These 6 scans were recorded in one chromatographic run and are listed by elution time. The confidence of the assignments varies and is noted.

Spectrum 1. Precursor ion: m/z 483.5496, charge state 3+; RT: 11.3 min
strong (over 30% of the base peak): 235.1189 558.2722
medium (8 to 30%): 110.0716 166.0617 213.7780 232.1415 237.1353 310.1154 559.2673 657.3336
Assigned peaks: y2 +GR = 232.14, y5 +PND = 558.27, y6 +V = 657.33, int. PH = 235.12, int. HV = 237.14, int. HGD = 310.12, imm H = 110.07
Proposed peptide: TM[+15.9949]HGDPHVPNDGR
Estimated probability: 90%
Also possible: none
PTMs: oxidation on M2 | Calculated mass: 1447.6263 Da | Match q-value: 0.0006 | Precursor neutral mass: 1447.627 Da

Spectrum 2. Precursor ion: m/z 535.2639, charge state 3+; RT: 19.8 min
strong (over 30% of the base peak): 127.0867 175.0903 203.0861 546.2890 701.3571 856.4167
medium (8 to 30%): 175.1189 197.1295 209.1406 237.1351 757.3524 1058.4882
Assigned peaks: y1 +R = 175.12, y4 +PHH = 546.29, y11++ = 701.36, b2 +AM = 203.09, b9 = 1058.49, a2 = 175.09
Proposed peptide: AMVEQIRDDPHHR
Estimated probability: 90%
Also possible: none
PTMs: none | Calculated mass: 1602.7685 Da | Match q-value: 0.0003 | Precursor neutral mass: 1602.770 Da

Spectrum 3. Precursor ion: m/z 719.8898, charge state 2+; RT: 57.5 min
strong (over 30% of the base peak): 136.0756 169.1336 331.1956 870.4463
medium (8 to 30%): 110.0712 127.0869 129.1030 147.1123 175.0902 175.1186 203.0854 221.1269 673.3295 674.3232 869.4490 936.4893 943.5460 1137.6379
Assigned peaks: y1 +K = 147.11, y3 +PS = 331.20, y9 = 943.55, y11 +GH = 1137.64, b2 +AM = 203.09, b9 = 936.49, y1-H2O = 129.10, a2 = 175.09, imm H = 110.07
Proposed peptide: AMVGHLVLDATPSK
Estimated probability: 90%
Also possible: none
PTMs: none | Calculated mass: 1437.7650 Da | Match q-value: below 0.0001 | Precursor neutral mass: 1437.765 Da

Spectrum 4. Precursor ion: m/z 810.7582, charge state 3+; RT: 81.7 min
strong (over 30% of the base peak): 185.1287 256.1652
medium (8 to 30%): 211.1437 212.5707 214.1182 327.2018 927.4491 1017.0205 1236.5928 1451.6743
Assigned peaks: y8 = 927.45, y11 +TAH = 1236.59, y19++ = 1017.02, b2 +AL = 185.13, b3 +A = 256.17, b4 +A = 327.20, int. AAA = 214.12
Proposed peptide: ALAAAGVDVLVVDTAHGHQEGMLR
Estimated probability: 90%
Also possible: none
PTMs: none | Calculated mass: 2429.2485 Da | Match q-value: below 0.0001 | Precursor neutral mass: 2429.253 Da

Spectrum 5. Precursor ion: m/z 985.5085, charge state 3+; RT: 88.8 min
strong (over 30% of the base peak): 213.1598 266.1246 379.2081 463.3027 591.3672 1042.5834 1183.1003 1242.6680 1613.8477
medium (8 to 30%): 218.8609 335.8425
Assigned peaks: y9 = 1042.58, y15 = 1613.85, b2 +VL = 213.16, b4 +IH = 463.30, b5 +Q = 591.37, int. HQ = 266.12, int. IHQ = 379.21
Proposed peptide: VLIHQPAMGEAGHGQASDIEIQAAEILR
Estimated probability: 60%
Also possible: none
Precursor neutral mass: 2953.504 Da

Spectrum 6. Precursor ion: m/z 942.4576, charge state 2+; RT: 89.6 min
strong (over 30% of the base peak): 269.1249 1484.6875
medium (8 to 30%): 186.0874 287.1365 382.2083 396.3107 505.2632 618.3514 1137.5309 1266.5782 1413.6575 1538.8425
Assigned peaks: y4 = 505.26, y5 +L = 618.35, y10 = 1137.53, y12 +FE = 1413.66, y13 +A = 1484.69, b2 +NA = 186.09, b3 +T = 287.14, b12 = 1266.58, b3-H2O = 269.12, b4-H2O = 382.21
Proposed peptide: NATIAFEGEEFGLTEQK
Estimated probability: 90%
Also possible: none
PTMs: none | Calculated mass: 1882.8949 Da | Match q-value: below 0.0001 | Precursor neutral mass: 1882.901 Da

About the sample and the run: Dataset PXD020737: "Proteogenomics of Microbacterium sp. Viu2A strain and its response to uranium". Organism(s): Microbacterium sp. Recorded for this sample: strain: Viu2A. Protease: trypsin. Instrument = Q Exactive HF.